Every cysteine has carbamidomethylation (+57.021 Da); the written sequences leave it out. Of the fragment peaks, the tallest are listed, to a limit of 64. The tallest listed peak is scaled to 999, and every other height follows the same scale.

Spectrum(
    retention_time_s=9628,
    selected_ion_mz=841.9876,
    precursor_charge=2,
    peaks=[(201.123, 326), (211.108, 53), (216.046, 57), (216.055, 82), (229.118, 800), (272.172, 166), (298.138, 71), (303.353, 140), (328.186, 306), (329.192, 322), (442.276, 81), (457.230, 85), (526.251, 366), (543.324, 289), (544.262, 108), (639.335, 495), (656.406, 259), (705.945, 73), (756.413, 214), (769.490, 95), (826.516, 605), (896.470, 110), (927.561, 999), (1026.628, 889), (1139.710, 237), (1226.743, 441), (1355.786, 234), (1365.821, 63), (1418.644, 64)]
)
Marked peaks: 272.172 [y2 +PR]; 329.192 [y3 +G]; 442.276 [y4 +I]; 543.324 [y5 +T]; 656.406 [y6 +L]; 769.490 [y7 +L]; 826.516 [y8 +G]; 927.561 [y9 +T]; 1026.628 [y10 +V]; 1139.710 [y11 +L]; 1226.743 [y12 +S]; 1355.786 [y13 +E]; 229.118 [b2 +[Acetyl]-SV]; 328.186 [b3 +V]; 457.230 [b4 +E]; 544.262 [b5 +S]; 756.413 [b7 +LV]; 211.108 [b2-H2O]; 526.251 [b5-H2O]; 639.335 [b6-H2O]; 896.470 [b9-H2O]; 201.123 [a2]
ID: [Acetyl]-SVVESLVTGLLTIGPR
Chance of being right: 85%
Next best: -
PTMs: acetylation on the N-terminus
Calculated monoisotopic mass: 1681.9614 Da
Share of listed intensity explained: 93%
Bond coverage: 13 of 15

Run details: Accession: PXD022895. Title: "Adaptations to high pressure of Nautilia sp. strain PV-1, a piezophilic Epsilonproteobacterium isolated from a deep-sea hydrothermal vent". The sample comes from Nautilia sp. PV-1. The study examines how hydrostatic pressure affects protein expression in a piezophilic, thermophilic, chemolithoautotrophic deep-sea vent bacterium. Cells were grown in a high-pressure continuous culture at high pressure (20 MPa) and low pressure, and in low-pressure batch culture, and compared by label-free spectral-counting proteomics with two biological and two technical replicates. Protease: trypsin. Recorded on Q Exactive HF.